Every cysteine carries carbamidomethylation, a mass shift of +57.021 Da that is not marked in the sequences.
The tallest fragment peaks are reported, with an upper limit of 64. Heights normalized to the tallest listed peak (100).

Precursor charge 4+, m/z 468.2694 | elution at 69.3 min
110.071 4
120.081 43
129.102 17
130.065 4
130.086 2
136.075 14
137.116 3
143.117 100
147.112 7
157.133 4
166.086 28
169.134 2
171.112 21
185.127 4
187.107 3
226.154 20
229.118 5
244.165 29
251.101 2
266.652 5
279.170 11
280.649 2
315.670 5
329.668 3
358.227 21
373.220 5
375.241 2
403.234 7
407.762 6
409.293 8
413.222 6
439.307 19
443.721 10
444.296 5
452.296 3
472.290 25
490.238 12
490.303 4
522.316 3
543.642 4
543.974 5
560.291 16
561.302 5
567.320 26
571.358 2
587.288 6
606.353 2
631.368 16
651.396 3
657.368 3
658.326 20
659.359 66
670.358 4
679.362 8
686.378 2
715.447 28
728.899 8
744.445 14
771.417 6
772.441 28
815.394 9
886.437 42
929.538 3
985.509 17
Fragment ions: y1 (147.112), y2 (244.165), y4 (490.303), y6 (715.447), y6++ (358.227), y7++ (407.762), y8 (929.538), y14+++ (543.642), y15+++ (567.320), b2 (171.112), y1-H2O (129.102), y1-NH3 (130.086), y2-H2O (226.154), y4-H2O (472.290), a2 (143.117), internal-PKF (373.220), internal-AFRD (490.238), F immonium (120.081), y14+++ isotope (543.974)
Candidate sequences: {"GLAFRDPALDVPKFVPK": 0.99}
Chemical formula: C89H140N22O22 | Monoisotopic mass: 1869.0513 Da | Precursor error: -1.5 ppm | Share of listed intensity explained: 46% | Protein's organism: Homo sapiens

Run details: The sample comes from Homo sapiens. Recorded for this sample: extract: whole proteome; method: triplex SILAC (light/medium/heavy), basic reversed-phase fractionation, Q Exactive; silac mix: light lenalidomide 1 uM, medium lenalidomide 10 uM, heavy DMSO; fraction: 16. The protease used was trypsin. Fragmentation used: HCD.